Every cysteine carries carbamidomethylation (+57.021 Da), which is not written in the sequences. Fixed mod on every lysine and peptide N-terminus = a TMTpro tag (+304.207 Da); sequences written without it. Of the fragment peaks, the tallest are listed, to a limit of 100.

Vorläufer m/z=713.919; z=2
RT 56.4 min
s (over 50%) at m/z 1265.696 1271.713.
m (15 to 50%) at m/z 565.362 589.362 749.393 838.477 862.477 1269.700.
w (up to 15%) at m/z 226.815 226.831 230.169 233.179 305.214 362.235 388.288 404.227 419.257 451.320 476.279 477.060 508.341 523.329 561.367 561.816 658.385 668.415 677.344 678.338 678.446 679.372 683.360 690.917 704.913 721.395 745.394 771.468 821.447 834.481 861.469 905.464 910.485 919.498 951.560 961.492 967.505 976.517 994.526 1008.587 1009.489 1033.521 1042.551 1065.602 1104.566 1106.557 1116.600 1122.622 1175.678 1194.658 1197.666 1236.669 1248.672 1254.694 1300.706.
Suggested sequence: GGGLCLGGK [confident, 99%]
Modifications: only the fixed ones | Formula: C49[13C]14H109N13[15N]4O17S | Calculated monoisotopic mass: 1425.8259 Da | Explained intensity: 41% | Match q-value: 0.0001
Fragment annotation:
- intact tag, 305.214
- b1, 362.235
- b2, 419.257
- y1, 451.320
- b3, 476.279
- y2, 508.341
- a4, 561.367
- y3, 565.362
- b4, 589.362
- y4, 678.446
- p-H2O 2+, 704.913
- a5, 721.395
- b5, 749.393
- y5-NH3, 821.447
- a6, 834.481
- y5, 838.477
- b6, 862.477
- b7, 919.498
- y6, 951.560
- b8, 976.517
- y7, 1008.587
- y8, 1065.602

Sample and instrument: Peptides were generated by digestion with trypsin. Instrument: Orbitrap Fusion Lumos.